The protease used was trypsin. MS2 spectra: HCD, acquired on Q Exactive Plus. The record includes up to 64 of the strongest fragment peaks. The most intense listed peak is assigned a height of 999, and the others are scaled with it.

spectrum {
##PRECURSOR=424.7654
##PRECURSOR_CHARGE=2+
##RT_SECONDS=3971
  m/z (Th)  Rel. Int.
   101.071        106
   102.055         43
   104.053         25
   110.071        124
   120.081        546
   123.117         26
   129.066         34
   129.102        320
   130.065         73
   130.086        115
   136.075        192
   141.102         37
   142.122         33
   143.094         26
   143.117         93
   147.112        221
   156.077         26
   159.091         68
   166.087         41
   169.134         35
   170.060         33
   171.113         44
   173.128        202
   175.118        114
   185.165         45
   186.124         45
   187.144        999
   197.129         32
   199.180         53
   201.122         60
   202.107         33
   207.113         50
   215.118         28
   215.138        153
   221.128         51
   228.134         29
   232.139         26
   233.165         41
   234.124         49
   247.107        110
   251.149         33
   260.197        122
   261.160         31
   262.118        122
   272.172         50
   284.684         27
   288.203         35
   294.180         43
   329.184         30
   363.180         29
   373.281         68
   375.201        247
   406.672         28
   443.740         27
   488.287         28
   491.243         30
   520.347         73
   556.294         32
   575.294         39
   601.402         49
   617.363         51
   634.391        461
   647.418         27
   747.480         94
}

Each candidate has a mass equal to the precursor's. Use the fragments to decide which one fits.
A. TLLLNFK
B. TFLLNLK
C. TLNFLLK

C - TLNFLLK.

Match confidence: 0.98
Interpreted peaks:
147.112 → y1 +K
260.197 → y2 +L
373.281 → y3 +L
520.347 → y4 +F
634.391 → y5 +N
747.480 → y6 +L
215.138 → b2 +TL
329.184 → b3 +N
129.102 → y1-H2O
130.086 → y1-NH3
617.363 → y5-NH3
197.129 → b2-H2O
187.144 → a2
228.134 → internal LN
233.165 → internal FL-CO
234.124 → internal NF-CO
261.160 → internal FL
262.118 → internal NF
375.201 → internal LNF
488.287 → internal LNFL
120.081 → F immonium